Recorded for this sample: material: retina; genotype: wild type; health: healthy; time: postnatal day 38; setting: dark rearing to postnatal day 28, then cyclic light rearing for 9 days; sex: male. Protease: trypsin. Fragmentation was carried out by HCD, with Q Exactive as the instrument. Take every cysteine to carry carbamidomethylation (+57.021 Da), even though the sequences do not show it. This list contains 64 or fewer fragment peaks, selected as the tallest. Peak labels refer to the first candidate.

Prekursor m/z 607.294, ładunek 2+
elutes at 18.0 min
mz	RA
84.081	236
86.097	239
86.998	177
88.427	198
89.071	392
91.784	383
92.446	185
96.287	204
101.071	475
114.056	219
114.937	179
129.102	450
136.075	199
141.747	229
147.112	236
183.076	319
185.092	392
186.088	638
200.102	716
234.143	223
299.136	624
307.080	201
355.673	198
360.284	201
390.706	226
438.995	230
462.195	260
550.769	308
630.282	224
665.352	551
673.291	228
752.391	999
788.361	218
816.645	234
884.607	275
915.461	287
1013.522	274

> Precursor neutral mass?
The calculation (m/z − 1.00728) × 2 returns 1212.573 Da.

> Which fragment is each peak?
84.081 immonium K-17
114.056 b1
129.102 y1-18
136.075 immonium Y
147.112 y1
185.092 b2
299.136 b3
462.195 b4
550.769 y10^2
665.352 y6
752.391 y7
915.461 y8

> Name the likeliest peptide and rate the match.
[Acetyl]-AANYSSTSSRK
Confidence in the match: firm, 99%

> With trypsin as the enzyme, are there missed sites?
The sequence shows 1: after R10.

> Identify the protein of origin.
Transmembrane protein 43 (Tmem43, Q9DBS1), residues 2 to 12.